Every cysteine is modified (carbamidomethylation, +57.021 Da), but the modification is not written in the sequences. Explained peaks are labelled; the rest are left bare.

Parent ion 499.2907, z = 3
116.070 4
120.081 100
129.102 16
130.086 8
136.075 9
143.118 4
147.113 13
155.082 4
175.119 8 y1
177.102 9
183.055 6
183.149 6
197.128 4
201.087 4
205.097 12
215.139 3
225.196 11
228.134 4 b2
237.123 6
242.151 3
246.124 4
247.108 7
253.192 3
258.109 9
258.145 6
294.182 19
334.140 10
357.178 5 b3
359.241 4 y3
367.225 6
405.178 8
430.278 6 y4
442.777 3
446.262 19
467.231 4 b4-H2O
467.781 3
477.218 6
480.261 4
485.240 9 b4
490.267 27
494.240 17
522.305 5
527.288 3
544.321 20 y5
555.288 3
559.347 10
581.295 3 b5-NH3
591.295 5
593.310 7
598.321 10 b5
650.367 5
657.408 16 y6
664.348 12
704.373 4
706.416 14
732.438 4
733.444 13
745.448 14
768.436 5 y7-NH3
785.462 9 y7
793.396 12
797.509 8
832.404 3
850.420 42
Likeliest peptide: LNEQLLQINAALR - confident, 99%
Modifications: none; Molecular formula: C65H114N20O20; Monoisotopic mass: 1494.8518 Da; Precursor mass error: -1.0 ppm; Explained intensity: 16%; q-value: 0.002; Measured neutral mass: 1494.850 Da

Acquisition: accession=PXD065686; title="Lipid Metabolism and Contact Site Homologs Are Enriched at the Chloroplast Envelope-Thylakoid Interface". Sampled organism(s): Lathyrus oleraceus. Sample details: material: chloroplast membrane fraction; extract: sucrose gradient membrane fraction, in-gel tryptic digest. Proteins were cut into peptides with trypsin. Spectra from Orbitrap Eclipse.